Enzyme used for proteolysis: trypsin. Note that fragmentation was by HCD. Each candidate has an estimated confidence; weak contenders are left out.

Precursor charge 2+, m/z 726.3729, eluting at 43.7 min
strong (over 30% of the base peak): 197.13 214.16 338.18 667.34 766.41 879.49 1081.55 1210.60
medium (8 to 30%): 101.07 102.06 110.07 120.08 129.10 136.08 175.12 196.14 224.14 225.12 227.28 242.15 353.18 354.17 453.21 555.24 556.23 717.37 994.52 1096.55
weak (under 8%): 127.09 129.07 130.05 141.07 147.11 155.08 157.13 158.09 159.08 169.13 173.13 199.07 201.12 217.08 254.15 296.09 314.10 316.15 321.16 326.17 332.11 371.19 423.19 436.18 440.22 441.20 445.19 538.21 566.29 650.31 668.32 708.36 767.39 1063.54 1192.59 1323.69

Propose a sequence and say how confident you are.
QLESDIVTIDYR (99%)

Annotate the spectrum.
y2 = 338.18 | y10 = 1210.60 | y6 = 766.41 | y9 = 1081.55 | y5 = 667.34 | a2 = 214.16 | y7 = 879.49 | immonium E = 102.06 | b3-NH3 = 354.17 | y8 = 994.52 | b2-NH3 = 225.12 | b5-H2O = 555.24 | b2-H2O = 224.14 | y1 = 175.12 | precursor-H2O^2+ = 717.37 | immonium Y = 136.08 | b2 = 242.15 | y3 = 453.21 | a1 = 101.07 | b5-NH3 = 556.23 | b10-H2O = 1096.55 | b3-H2O = 353.18 | y10-H2O = 1192.59 | b3 = 371.19 | y11 = 1323.69 | int. ESD-H2O = 314.10 | int. ESD = 332.11 | y4 = 566.29 | int. VT = 201.12 | b6-H2O = 668.32 | y2-NH3 = 321.16 | int. ES-H2O = 199.07 | y1-NH3 = 158.09 | b7-H2O = 767.39 | y3-NH3 = 436.18 | y9-H2O = 1063.54 | int. SDI = 316.15 | int. LESD = 445.19 | int. ES = 217.08 | y5-NH3 = 650.31 | int. VT-CO = 173.13 | b4-NH3 = 441.20 | b4-H2O = 440.22

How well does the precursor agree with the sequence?
Computed m/z 726.3725, giving +0.6 ppm error.

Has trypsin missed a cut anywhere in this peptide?
None were missed.